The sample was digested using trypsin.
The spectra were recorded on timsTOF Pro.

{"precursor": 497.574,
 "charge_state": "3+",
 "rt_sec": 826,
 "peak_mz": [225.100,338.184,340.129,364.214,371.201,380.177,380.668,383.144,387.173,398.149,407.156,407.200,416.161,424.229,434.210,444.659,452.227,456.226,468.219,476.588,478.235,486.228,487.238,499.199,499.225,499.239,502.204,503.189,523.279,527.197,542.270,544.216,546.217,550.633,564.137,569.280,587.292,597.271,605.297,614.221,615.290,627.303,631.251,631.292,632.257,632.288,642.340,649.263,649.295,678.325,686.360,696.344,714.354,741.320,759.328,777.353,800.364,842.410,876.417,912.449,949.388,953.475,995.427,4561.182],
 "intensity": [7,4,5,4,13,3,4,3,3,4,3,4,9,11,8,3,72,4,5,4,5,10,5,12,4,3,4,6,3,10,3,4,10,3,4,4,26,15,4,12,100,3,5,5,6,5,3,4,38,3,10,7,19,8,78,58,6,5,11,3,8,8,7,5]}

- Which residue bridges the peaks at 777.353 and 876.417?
  Delta = 99.064; match: valine (V) (residue mass 99.068).

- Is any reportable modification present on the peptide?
  No modification to report.

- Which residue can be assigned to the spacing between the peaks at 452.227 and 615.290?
  Gap of 163.063 observed, consistent with residue mass 163.063 for tyrosine (Y).

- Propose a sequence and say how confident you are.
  {"HSLNYVQYDHSK": 0.99}

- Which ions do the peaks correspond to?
  371.201 y3
486.228 y4
649.295 y5
777.353 y6
876.417 y7
225.100 b2
338.184 b3
452.227 b4
615.290 b5
714.354 b6
842.410 b7
468.219 y4-H2O
631.292 y5-H2O
632.257 y5-NH3
759.328 y6-H2O
380.177 y6-H2O²⁺
380.668 y6-NH3²⁺
434.210 b4-H2O
597.271 b5-H2O
696.344 b6-H2O
424.229 a4
587.292 a5
686.360 a6
407.156 internal QYD
503.189 internal YDHS
544.216 internal QYDH

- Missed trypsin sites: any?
  Count: 0.

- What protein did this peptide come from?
  Glycosyltransferase 61 catalytic domain-containing protein (EDS130_LOCUS20711, A0A814Q4A4, Adineta ricciae), residues 384 to 395; it is shared, with other genes numbering 3.